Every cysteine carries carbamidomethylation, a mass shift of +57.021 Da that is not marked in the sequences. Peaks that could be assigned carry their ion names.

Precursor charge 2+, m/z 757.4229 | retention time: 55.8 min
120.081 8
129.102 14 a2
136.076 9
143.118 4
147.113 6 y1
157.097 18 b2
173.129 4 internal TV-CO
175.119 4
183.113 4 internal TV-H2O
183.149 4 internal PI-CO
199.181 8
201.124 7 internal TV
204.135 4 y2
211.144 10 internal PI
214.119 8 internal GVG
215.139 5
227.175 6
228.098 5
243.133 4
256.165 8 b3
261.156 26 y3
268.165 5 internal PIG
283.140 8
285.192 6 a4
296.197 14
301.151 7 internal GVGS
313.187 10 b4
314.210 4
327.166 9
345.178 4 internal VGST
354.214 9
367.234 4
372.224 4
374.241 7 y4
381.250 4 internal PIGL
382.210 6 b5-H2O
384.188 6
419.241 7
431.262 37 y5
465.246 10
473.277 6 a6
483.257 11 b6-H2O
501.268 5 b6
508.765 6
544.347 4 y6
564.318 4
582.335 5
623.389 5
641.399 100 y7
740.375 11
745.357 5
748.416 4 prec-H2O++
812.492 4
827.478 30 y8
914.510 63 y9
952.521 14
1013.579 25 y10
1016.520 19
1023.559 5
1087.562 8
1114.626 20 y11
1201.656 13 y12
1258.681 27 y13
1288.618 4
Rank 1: VGVGSTVSWPIGLGGK
Certainty: 0.99
Chemical formula: C69H112N18O20; Calculated mass: 1512.8300 Da; Mass error: +0.8 ppm; Explained intensity: 70%; Protein's organism: Photorhabdus laumondii

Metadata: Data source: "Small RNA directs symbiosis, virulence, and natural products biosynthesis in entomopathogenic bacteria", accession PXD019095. This sample is of Photorhabdus laumondii origin. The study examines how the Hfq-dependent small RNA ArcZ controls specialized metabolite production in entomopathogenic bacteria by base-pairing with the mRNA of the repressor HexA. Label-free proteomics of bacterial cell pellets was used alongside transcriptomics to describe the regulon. Digestion: trypsin. Spectrometer: Q Exactive.